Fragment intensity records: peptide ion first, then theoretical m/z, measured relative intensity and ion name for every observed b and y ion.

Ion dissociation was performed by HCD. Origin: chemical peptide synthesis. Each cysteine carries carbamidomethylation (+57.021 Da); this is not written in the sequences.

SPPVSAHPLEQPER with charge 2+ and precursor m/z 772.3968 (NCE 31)
175.119 ... 29 y1
185.092 ... 60 b2
282.145 ... 27 b3
381.213 ... 21 b4
401.214 ... 32 y3
539.282 ... 11 b6
582.294 ... 11 y10++
658.315 ... 18 y5
676.341 ... 37 b7
680.354 ... 17 y12++
728.881 ... 38 y13++
773.394 ... 78 b8
868.452 ... 100 y7
1005.511 ... 28 y8
1015.521 ... 13 b10
1076.548 ... 16 y9
1163.580 ... 30 y10
1262.649 ... 11 y11
1359.702 ... 62 y12

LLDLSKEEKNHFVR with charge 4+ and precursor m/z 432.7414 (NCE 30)
175.119 ... 19 y1
227.175 ... 12 b2
274.187 ... 9 y2
279.661 ... 17 y4++
336.682 ... 11 y5++
342.202 ... 6 b3
396.216 ... 5 y9+++
400.730 ... 7 y6++
421.256 ... 24 y3
425.226 ... 20 y10+++
462.921 ... 36 y11+++
465.251 ... 7 y7++
501.263 ... 100 y12+++
529.773 ... 15 y8++
538.958 ... 57 y13+++
558.315 ... 17 y4
593.820 ... 19 y9++
637.336 ... 61 y10++
672.358 ... 9 y5
693.878 ... 16 y11++
751.392 ... 19 y12++
800.453 ... 3 y6
929.495 ... 4 y7
1058.538 ... 5 y8

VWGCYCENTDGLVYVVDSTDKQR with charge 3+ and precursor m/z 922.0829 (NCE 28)
175.119 ... 12 y1
286.155 ... 54 b2
343.176 ... 15 b3
367.693 ... 16 y6++
474.741 ... 11 y8++
605.807 ... 13 y10++
734.379 ... 17 y6
740.394 ... 15 y13++
849.406 ... 40 y7
905.453 ... 47 y16++
948.474 ... 42 y8
969.974 ... 32 y17++
1047.543 ... 20 y9
1049.989 ... 77 y18++
1131.521 ... 67 y19++
1210.606 ... 35 y10
1240.047 ... 100 y21++

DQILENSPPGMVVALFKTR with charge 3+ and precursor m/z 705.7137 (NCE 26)
175.119 ... 2 y1
244.093 ... 94 b2
276.167 ... 2 y2
276.169 ... 2 y4++
357.177 ... 64 b3
368.229 ... 1 y6++
404.262 ... 2 y3
417.763 ... 1 y7++
467.298 ... 1 y8++
470.261 ... 19 b4
551.330 ... 3 y4
599.304 ... 9 b5
609.855 ... 4 y11++
658.381 ... 100 y12++
664.414 ... 2 y5
701.897 ... 38 y13++
713.346 ... 2 b6
735.451 ... 3 y6
758.919 ... 45 y14++
800.378 ... 5 b7
823.440 ... 66 y15++
834.520 ... 3 y7
879.982 ... 75 y16++
933.588 ... 2 y8
936.524 ... 21 y17++
1121.650 ... 1 y10
1218.703 ... 4 y11
1315.755 ... 2 y12

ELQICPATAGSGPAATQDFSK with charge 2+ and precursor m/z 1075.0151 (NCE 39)
147.113 ... 9 y1
234.145 ... 24 y2
243.134 ... 23 b2
371.193 ... 100 b3
381.213 ... 25 y3
484.277 ... 11 b4
496.240 ... 30 y4
624.299 ... 21 y5
644.307 ... 3 b5
725.346 ... 48 y6
796.384 ... 27 y7
964.473 ... 27 y9
1021.495 ... 26 y10
1108.527 ... 16 y11
1165.548 ... 28 y12
1236.585 ... 13 y13
1337.633 ... 7 y14
1505.723 ... 15 y16

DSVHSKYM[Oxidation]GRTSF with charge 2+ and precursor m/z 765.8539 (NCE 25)
439.194 ... 41 b4
439.197 ... 41 y7++
526.226 ... 30 b5
567.289 ... 16 y5
589.275 ... 12 b10++
615.290 ... 98 y10++
639.798 ... 10 b11++
654.321 ... 26 b6
664.824 ... 22 y11++
683.314 ... 22 b12++
708.340 ... 100 y12++
714.324 ... 17 y6
877.387 ... 43 y7
1005.482 ... 21 y8
1092.514 ... 57 y9

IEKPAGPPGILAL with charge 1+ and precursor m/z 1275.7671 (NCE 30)
243.134 ... 1 b2
371.229 ... 1 b3
468.282 ... 2 b4
539.319 ... 4 b5
583.381 ... 8 y6
596.340 ... 6 b6
680.434 ... 100 y7
693.393 ... 6 b7
737.456 ... 24 y8
790.446 ... 1 b8
808.493 ... 2 y9
847.467 ... 7 b9
905.545 ... 51 y10
960.551 ... 21 b10
1033.641 ... 24 y11
1073.635 ... 14 b11
1144.672 ... 15 b12
1162.683 ... 5 y12

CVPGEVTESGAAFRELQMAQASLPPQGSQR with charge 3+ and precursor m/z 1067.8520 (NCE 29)
260.106 ... 23 b2
385.201 ... 23 y7++
769.395 ... 99 y7
852.406 ... 7 b16++
969.511 ... 17 y9
1040.548 ... 18 y10
1087.472 ... 8 b11
1122.071 ... 13 y21++
1165.587 ... 13 y22++
1168.607 ... 12 y11
1230.108 ... 16 y23++
1280.632 ... 36 y24++
1330.167 ... 20 y25++
1423.198 ... 13 y27++
1471.725 ... 100 y28++

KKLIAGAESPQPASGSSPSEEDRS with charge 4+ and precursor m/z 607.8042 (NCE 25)
106.050 ... 18 y1
129.102 ... 16 b2++
262.151 ... 2 y2
377.178 ... 8 y3
407.571 ... 2 b12+++
410.178 ... 100 y7++
449.771 ... 7 b9++
453.694 ... 9 y8++
483.365 ... 3 b4
506.221 ... 15 y4
508.279 ... 4 b16+++
562.327 ... 35 b11++
635.263 ... 27 y5
646.372 ... 11 b13++
653.281 ... 14 y13++
718.399 ... 7 b15++
722.295 ... 21 y6
761.915 ... 17 b16++
805.431 ... 58 b17++
819.348 ... 25 y7
897.473 ... 5 b19++
898.536 ... 8 b9
1123.647 ... 4 b11

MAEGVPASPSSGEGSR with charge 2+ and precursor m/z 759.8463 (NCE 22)
203.085 ... 2 b2
319.172 ... 1 y3
332.127 ... 3 b3
389.149 ... 6 b4
488.217 ... 36 b5
516.241 ... 13 y11++
565.775 ... 1 y12++
585.270 ... 1 b6
594.286 ... 1 y13++
656.307 ... 2 b7
658.807 ... 2 y14++
694.326 ... 1 y15++
743.339 ... 3 b8
776.353 ... 6 y8
863.385 ... 4 y9
934.422 ... 1 y10
1031.475 ... 100 y11
1130.544 ... 1 y12
1187.565 ... 2 y13
1316.608 ... 1 y14

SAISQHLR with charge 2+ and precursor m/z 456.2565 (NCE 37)
159.076 ... 18 b2
175.119 ... 30 y1
272.160 ... 4 b3
277.164 ... 1 y4++
288.203 ... 10 y2
320.680 ... 11 y5++
359.193 ... 1 b4
377.222 ... 4 y6++
412.741 ... 1 y7++
425.262 ... 23 y3
553.320 ... 16 y4
624.310 ... 3 b6
640.353 ... 100 y5
753.437 ... 29 y6
824.474 ... 2 y7

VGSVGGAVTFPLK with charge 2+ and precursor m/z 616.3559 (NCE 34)
147.113 ... 14 y1
157.097 ... 41 b2
244.129 ... 60 b3
260.197 ... 6 y2
343.198 ... 3 b4
352.721 ... 1 y6++
357.250 ... 100 y3
400.219 ... 1 b5
416.750 ... 1 y8++
445.261 ... 1 y9++
457.241 ... 1 b6
494.795 ... 1 y10++
504.318 ... 18 y4
528.278 ... 2 b7
538.311 ... 1 y11++
566.822 ... 1 y12++
605.366 ... 16 y5
627.346 ... 1 b8
704.434 ... 10 y6
728.394 ... 1 b9
775.471 ... 6 y7
832.493 ... 18 y8
875.462 ... 1 b10
889.514 ... 77 y9
988.583 ... 9 y10
1075.615 ... 5 y11
1132.636 ... 13 y12